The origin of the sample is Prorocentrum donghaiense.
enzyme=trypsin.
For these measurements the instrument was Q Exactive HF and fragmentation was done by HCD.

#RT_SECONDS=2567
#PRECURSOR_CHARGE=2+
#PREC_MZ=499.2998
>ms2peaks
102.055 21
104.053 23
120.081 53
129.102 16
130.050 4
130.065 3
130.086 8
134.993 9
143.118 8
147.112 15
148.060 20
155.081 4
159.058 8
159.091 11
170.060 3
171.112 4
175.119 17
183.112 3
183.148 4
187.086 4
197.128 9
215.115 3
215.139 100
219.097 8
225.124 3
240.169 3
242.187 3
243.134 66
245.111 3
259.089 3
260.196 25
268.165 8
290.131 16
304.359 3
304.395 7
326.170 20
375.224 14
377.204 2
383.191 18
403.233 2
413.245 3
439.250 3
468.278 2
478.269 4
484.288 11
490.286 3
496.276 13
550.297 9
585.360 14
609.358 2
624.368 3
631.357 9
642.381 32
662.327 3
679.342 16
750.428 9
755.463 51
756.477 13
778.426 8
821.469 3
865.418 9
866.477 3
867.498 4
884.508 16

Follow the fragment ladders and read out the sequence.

Precursor m/z 499.2998, charge 2+, neutral mass 996.585 Da.

y series, C-terminal residue first, counted from water plus a proton (19.018):
y1 147.112: +128.094 = K
y2 260.196: +113.084 = L/I
y3 375.224: +115.028 = D
y5 585.360: +210.136 = a mass that would fit L/I + P
y6 642.381: +57.021 = G
y7 755.463: +113.082 = L/I
y8 884.508: +129.045 = E
From the last y ion up to MH+: 113.08 = L/I

These steps get as far as LELG[gap 210.136]DLK, leaving the gaps open. Any L could be I.

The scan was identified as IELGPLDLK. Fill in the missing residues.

210.136 Da is PL, whose residues add up to 210.137.
Total: 996.586 Da calculated, 996.585 Da from the precursor.

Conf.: firm
Explained peaks:
102.055 imm E
129.102 y1-H2O
130.086 y1-NH3
143.118 internal LG-CO
147.112 y1
155.081 internal GP
171.112 internal LG
215.139 a2
225.124 b2-H2O
242.187 y2-H2O
243.134 b2
260.196 y2
268.165 internal LGP
326.170 internal PLD
375.224 y3
383.191 internal GPLD
585.360 y5
624.368 y6-H2O
642.381 y6
755.463 y7
884.508 y8